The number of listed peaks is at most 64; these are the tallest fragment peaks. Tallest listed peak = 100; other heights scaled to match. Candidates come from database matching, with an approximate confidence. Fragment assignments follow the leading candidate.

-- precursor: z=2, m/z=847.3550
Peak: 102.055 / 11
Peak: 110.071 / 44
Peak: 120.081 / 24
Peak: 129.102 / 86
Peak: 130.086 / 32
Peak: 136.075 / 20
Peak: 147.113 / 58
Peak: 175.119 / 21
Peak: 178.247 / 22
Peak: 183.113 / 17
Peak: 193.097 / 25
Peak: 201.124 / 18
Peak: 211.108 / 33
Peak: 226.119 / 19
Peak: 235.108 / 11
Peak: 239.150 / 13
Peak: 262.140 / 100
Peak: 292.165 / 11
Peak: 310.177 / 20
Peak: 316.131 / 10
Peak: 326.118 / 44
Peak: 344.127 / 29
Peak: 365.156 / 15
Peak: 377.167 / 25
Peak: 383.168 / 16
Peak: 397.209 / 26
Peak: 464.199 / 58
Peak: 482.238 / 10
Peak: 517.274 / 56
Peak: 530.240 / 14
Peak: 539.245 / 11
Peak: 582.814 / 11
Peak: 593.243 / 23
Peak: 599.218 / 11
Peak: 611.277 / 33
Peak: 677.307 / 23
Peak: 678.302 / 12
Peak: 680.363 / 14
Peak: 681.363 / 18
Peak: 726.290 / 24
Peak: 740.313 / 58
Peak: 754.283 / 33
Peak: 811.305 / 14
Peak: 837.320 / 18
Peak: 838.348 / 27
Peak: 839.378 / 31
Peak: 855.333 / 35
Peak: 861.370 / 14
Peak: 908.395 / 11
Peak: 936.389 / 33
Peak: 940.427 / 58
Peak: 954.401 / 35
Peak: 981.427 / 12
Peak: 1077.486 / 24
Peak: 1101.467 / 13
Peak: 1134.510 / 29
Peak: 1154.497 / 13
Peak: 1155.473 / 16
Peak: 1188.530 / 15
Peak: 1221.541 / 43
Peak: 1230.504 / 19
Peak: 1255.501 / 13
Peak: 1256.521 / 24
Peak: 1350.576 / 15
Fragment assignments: 147.113 y1 +K, 262.140 y2 +D, 377.167 y3 +D, 464.199 y4 +S, 593.243 y5 +E, 740.313 y6 +F, 839.378 y7 +V, 940.427 y8 +T, 1077.486 y9 +H, 539.245 y9²⁺, 1134.510 y10 +G, 1221.541 y11 +S, 611.277 y11²⁺, 1350.576 y12 +E, 344.127 b3 +C[+39.9949]TV, 754.283 b7, 855.333 b8 +T, 954.401 b9 +V, 1101.467 b10 +F, 1230.504 b11 +E, 129.102 y1-H2O, 130.086 y1-NH3, 530.240 y9-H2O²⁺, 326.118 b3-H2O, 599.218 b6-H2O, 837.320 b8-H2O, 936.389 b9-H2O, 316.131 a3, 726.290 a7, 838.348 prec-H2O²⁺, 183.113 internal TV-H2O, 201.124 internal TV, 383.168 internal SGHT, 102.055 imm(E), 110.071 imm(H), 120.081 imm(F)
Best match: C[+39.9949]TVESGHTVFESDDK
ID confidence: 70%
Close rivals: none

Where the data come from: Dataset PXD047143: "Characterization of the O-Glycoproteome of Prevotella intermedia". This sample is of Prevotella intermedia ATCC 25611 = DSM 20706 origin. Sample details: strain: ATCC 25611. Proteins were digested with trypsin. Which instrument? Orbitrap Fusion Lumos.